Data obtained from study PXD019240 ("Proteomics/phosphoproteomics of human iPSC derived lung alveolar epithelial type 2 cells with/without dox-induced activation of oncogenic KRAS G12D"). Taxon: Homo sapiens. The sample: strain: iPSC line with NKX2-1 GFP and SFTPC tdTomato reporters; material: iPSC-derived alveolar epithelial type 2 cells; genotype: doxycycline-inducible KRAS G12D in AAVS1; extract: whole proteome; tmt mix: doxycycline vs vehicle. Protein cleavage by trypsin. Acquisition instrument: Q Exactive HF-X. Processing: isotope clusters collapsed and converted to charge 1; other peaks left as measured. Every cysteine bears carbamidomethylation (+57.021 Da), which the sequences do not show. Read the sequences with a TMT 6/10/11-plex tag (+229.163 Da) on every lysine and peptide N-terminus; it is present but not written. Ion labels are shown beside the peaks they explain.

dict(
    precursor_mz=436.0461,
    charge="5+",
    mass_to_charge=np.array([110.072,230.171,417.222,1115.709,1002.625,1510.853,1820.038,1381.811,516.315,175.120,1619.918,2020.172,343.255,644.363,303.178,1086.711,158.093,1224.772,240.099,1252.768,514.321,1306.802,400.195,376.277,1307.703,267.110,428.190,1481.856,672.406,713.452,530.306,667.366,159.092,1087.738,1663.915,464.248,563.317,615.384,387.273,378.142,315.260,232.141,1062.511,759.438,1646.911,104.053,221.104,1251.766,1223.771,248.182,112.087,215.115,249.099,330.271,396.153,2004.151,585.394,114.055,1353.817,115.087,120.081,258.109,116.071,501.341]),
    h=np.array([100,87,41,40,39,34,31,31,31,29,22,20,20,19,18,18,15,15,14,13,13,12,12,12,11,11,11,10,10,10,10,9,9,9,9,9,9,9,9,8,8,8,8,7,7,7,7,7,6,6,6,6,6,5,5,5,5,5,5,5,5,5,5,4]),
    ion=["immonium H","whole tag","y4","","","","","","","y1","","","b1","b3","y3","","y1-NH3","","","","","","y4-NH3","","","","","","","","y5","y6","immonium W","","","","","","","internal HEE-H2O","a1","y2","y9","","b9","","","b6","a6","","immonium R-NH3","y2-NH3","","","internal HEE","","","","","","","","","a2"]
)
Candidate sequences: {"IWDKLHEEHINAGR": "very strong"}
Elemental formula: C92[13C]8H156N26[15N]2O26; Monoisotopic mass: 2175.1955 Da; Matched intensity: 45%; Source protein: Syntaxin-17 (STX17, P56962); Organism: Homo sapiens